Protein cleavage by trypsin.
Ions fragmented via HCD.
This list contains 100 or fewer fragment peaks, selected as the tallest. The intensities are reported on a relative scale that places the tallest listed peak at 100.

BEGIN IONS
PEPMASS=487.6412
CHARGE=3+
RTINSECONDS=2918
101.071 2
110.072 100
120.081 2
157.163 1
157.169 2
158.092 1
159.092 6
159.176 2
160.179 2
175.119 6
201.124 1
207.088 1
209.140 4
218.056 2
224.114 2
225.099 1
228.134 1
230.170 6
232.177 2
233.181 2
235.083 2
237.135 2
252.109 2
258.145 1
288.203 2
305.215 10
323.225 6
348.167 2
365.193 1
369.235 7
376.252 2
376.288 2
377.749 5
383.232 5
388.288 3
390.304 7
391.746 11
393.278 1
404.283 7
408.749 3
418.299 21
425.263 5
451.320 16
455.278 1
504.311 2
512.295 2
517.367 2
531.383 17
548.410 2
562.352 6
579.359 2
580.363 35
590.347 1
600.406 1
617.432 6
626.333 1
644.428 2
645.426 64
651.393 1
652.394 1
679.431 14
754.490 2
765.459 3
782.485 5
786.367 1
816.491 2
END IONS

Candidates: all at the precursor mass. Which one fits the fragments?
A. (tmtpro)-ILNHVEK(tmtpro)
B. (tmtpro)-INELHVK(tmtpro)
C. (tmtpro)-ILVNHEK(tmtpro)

Chosen: A ((tmtpro)-ILNHVEK(tmtpro)). Matching the b and y ions to the spectrum gives 10 for A, 2 for B and 4 for C.

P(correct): 99%
Marked peaks:
immonium H	110.072
int(HV-28)	209.140
int(NH-28)	224.114
int(LN)	228.134
int(HV)	237.135
int(NH)	252.109
tag ion	305.215
int(LNH)	365.193
b4-17(2+)	383.232
a1	390.304
b4(2+)	391.746
y4(2+)	408.749
b1	418.299
y1	451.320
b2	531.383
y2-18	562.352
y2	580.363
a3	617.432
b3	645.426
y3	679.431
a4	754.490
b4-17	765.459
b4	782.485
y4	816.491